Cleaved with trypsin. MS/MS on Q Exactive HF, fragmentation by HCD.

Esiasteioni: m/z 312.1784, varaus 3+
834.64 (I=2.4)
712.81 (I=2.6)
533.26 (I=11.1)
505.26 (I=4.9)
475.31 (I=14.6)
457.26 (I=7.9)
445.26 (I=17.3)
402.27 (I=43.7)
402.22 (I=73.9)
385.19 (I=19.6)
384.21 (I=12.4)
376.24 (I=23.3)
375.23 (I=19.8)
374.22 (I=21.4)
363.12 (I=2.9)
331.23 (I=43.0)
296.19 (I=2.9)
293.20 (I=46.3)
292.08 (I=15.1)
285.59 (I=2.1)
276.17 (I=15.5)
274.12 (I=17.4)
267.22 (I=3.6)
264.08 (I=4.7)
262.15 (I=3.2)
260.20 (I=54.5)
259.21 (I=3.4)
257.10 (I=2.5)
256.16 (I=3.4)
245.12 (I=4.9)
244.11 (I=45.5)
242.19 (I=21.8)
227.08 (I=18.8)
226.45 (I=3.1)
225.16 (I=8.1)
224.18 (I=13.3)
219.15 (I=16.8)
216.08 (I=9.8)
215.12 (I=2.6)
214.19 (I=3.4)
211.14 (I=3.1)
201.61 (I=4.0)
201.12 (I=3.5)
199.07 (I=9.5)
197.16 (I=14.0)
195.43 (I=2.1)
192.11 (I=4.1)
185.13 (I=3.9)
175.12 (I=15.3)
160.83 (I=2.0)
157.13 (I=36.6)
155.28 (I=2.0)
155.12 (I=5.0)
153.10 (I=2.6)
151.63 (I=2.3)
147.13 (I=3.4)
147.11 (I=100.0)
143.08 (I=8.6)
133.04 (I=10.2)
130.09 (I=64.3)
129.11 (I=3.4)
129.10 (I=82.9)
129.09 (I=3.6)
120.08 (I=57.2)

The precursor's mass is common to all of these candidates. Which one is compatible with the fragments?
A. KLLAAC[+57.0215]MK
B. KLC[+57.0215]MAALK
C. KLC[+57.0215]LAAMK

B = KLC[+57.0215]MAALK. The number of matched b and y ions is 2 for A, 8 for B and 4 for C.

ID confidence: very strong, 99%
Fragment assignments:
129.10,y1-H2O
130.09,y1-NH3
133.04,imm(C(cam))
143.08,internal AA
147.11,y1
157.13,internal AL-CO
185.13,internal AL
201.61,b3²⁺
214.19,a2
224.18,b2-H2O
225.16,b2-NH3
242.19,b2
256.16,internal AAL
260.20,y2
264.08,internal C[+57.0215]M-CO
274.12,internal LC[+57.0215]
292.08,internal C[+57.0215]M
331.23,y3
363.12,internal C[+57.0215]MA
374.22,a3
384.21,b3-H2O
385.19,b3-NH3
402.22,b3
402.27,y4
505.26,a4
533.26,b4